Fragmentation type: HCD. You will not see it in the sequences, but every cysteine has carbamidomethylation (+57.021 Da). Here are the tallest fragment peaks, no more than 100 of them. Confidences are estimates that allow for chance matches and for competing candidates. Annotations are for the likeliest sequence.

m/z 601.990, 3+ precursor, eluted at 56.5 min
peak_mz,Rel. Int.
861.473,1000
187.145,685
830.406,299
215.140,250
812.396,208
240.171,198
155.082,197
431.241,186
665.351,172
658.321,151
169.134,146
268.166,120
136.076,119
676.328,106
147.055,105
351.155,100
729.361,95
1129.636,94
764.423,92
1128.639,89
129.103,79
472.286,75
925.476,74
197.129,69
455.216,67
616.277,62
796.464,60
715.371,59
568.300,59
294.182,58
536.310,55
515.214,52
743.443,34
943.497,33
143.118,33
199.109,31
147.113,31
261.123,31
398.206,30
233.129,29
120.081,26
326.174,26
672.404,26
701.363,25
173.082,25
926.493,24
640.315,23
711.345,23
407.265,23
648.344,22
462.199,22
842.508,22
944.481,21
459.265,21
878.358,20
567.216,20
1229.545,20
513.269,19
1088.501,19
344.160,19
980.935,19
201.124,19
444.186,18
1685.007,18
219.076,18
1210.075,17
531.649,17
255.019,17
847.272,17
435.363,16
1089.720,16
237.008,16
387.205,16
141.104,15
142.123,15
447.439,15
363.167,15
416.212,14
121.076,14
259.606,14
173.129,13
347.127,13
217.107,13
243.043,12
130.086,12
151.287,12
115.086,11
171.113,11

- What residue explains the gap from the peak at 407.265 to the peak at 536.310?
  Peak-to-peak difference 129.045; matches glutamate (E), residue mass 129.043.

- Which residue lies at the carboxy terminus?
  Lysine, i.e. K.

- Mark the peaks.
  m/z 147.113: y1
m/z 294.182: y2
m/z 407.265: y3
m/z 536.310: y4
m/z 665.351: y5
m/z 764.423: y6
m/z 861.473: y7
m/z 431.241: y7++
m/z 1128.639: y10
m/z 215.140: b2
m/z 416.212: b5
m/z 513.269: b6
m/z 676.328: b7
m/z 830.406: b9
m/z 943.497: b10
m/z 129.103: y1-H2O
m/z 130.086: y1-NH3
m/z 197.129: b2-H2O
m/z 398.206: b5-H2O
m/z 658.321: b7-H2O
m/z 812.396: b9-H2O
m/z 925.476: b10-H2O
m/z 187.145: a2
m/z 143.118: internal LG-CO
m/z 155.082: internal PG
m/z 171.113: internal LG
m/z 233.129: internal PY-CO
m/z 261.123: internal PY
m/z 268.166: internal PGI
m/z 326.174: internal PVE
m/z 455.216: internal PVEE
m/z 568.300: internal PVEEL
m/z 715.371: internal PVEELF
m/z 120.081: imm. F
m/z 136.076: imm. Y
m/z 1129.636: y10 M+1

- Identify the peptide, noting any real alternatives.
  - TLGGSPYPGIPVEELFK 99%

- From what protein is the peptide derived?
  Fibroblast growth factor receptor 3 (FGFR3, P22607), residues 689 to 705 (other genes whose proteins hold it: 1).

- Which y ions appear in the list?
  y1, y2, y3, y4, y5, y6, y7 and y10.

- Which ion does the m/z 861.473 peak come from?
  m/z 861.473 is labelled y7, which refers to the last 7 residues (PVEELFK), charge 1+.

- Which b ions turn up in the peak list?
  b2, b5, b6, b7, b9 and b10.